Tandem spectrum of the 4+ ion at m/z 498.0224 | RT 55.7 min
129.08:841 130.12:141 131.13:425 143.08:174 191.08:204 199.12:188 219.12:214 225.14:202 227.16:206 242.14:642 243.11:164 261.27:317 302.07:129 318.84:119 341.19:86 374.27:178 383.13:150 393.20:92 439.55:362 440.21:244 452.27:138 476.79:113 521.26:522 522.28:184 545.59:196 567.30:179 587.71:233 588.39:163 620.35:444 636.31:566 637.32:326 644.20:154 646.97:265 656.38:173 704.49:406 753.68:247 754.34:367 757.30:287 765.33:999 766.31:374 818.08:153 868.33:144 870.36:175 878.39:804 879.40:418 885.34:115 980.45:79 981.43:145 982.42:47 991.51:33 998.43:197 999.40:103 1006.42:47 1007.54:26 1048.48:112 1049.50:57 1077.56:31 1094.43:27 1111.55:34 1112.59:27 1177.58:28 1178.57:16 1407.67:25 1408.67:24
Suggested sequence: LQIKVN[+0.9840]DEGIIEDARFK - high, 95%
Modifications: deamidation on N6
Theoretical neutral mass: 1988.0579 Da
Mass error: +1.3 ppm
Intensity explained: 62%
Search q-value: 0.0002
Neutral mass: 1988.060 Da
Order not shown by the fragments: L1-Q2, A14-K17
Explained peaks:
y4	521.26
y4++	261.27
y5	636.31
y5++	318.84
y6	765.33
y6++	383.13
y7	878.39
y7++	440.21
y8	991.51
y9	1048.48
y10	1177.58
y10+++	393.20
y11++	646.97
y12	1407.67
y12++	704.49
y13++	754.34
y14++	818.08
y14+++	545.59
b2	242.14
b9	998.43
b10	1111.55
y1-H2O	129.08
b2-NH3	225.14
b9-H2O	980.45
b9-NH3	981.43
b10-NH3	1094.43
y4 iso1	522.28
y6 iso1	766.31
y7 iso1	879.40
b9-NH3 iso1	982.42
b9 iso1	999.40
y9 iso1	1049.50
b10 iso1	1112.59
y10 iso1	1178.57
y12 iso1	1408.67

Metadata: Protease used: trypsin. Fragmentation by HCD; spectra measured on Orbitrap Fusion. Low-resolution MS/MS; allow 0.5 m/z on fragment masses.